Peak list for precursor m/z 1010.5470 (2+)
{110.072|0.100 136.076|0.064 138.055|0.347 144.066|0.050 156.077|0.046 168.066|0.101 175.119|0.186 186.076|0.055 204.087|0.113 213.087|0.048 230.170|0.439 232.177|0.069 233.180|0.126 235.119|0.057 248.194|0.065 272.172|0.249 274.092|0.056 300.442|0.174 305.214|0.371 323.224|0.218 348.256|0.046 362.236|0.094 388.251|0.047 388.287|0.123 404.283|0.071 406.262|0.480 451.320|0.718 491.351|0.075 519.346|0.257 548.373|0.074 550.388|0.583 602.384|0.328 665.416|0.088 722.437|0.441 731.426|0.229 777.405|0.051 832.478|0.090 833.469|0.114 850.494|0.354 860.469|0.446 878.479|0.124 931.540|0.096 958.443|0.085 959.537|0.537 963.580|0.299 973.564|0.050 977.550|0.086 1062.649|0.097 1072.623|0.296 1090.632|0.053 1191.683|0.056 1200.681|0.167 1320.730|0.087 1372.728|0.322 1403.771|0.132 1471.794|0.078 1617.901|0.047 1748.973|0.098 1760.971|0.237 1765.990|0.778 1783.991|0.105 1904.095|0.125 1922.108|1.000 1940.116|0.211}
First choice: [TMTpro]-TIT[Phospho]EEVIQGDVK[TMTpro] - 99%
Chemical formula: C73[13C]14H149N16[15N]4O31P | Theoretical neutral mass: 2019.0786 Da | Error: +0.4 ppm | Bond coverage: 11 of 11 | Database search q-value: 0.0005 | Source protein: Xin actin-binding repeat-containing protein 2 (XIRP2, A4UGR9) | Precursor neutral mass: 2019.079 Da
Peak annotations:
cleaved tag 305.21
b1 406.26
y1 451.32
a2 491.35
b2 519.35
y2 550.39
b3-H3PO4 602.38
y3 665.42
y4 722.44
b4-H3PO4 731.43
y5-H2O 832.48
y5-NH3 833.47
y5 850.49
b5-H3PO4 860.47
b5 958.44
b6-H3PO4 959.54
y6 963.58
y7 1062.65
b7-H3PO4 1072.62
y8 1191.68
b8-H3PO4 1200.68
y9 1320.73
b10-H3PO4 1372.73
y10-H3PO4 1403.77
b11-H3PO4 1471.79

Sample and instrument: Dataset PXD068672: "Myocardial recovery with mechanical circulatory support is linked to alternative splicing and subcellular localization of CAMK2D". The sample under study is from Homo sapiens. The digest was prepared with trypsin. Which instrument? Q Exactive HF-X. Fragments with a clear isotope pattern were recalculated as singly charged ions.